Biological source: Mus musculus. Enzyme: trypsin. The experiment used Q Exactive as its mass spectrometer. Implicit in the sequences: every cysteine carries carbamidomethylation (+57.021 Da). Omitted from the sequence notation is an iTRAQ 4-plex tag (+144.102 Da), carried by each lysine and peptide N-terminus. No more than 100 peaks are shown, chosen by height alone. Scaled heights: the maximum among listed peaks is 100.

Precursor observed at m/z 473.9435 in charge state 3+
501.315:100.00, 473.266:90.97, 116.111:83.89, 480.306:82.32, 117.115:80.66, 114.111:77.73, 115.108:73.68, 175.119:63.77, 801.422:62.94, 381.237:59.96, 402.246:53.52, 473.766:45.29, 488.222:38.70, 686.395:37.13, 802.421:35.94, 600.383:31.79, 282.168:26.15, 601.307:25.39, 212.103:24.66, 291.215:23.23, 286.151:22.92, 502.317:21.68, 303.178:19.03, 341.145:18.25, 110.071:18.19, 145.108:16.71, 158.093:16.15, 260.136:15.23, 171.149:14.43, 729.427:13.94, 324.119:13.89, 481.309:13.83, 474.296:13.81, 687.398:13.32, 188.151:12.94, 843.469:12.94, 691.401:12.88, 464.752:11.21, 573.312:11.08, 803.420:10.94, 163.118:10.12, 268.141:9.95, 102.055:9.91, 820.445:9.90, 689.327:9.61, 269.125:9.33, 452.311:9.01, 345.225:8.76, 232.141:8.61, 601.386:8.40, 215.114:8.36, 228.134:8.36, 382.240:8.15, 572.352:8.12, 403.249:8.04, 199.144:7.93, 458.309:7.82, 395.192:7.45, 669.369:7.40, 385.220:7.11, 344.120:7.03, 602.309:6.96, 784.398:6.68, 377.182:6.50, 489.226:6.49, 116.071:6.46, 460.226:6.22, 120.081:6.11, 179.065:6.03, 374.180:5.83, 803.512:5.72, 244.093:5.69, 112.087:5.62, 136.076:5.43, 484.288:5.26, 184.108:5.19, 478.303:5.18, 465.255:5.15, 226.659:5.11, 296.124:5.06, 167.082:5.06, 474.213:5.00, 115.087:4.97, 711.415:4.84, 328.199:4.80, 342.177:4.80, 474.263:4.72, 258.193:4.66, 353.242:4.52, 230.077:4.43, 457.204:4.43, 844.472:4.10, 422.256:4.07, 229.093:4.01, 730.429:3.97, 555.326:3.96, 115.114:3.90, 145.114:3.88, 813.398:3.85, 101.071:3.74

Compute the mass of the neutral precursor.
Subtract 1.00728 from the m/z and multiply the result by 3: 1418.809 Da.

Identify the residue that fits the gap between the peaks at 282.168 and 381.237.
The peaks are 99.069 apart, matching valine (V) with residue mass 99.068.

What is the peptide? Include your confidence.
- HVVPNEVVVQR: confident

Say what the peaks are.
175.119 is y1 +R | 303.178 is y2 +Q | 402.246 is y3 +V | 501.315 is y4 +V | 600.383 is y5 +V | 729.427 is y6 +E | 843.469 is y7 +N | 282.168 is b1 +H | 381.237 is b2 +V | 480.306 is b3 +V | 691.401 is b5 +PN | 820.445 is b6 +E | 158.093 is y1-17 | 286.151 is y2-17 | 385.220 is y3-17 | 484.288 is y4-17 | 711.415 is y6-18 | 353.242 is a2 | 452.311 is a3 | 171.149 is internal VV-28 | 184.108 is internal PN-28 | 199.144 is internal VV | 212.103 is internal PN | 228.134 is internal VQ | 244.093 is internal NE | 341.145 is internal PNE | 101.071 is imm. Q | 102.055 is imm. E | 110.071 is imm. H | 112.087 is imm. R-17 | 145.108 is tag ion | 114.111 is reporter ion | 115.108 is reporter ion | 115.114 is reporter ion | 116.111 is reporter ion | 117.115 is reporter ion | 382.240 is b2 13C | 403.249 is y3 13C | 481.309 is b3 13C | 502.317 is y4 13C | 601.386 is y5 13C | 730.429 is y6 13C | 844.472 is y7 13C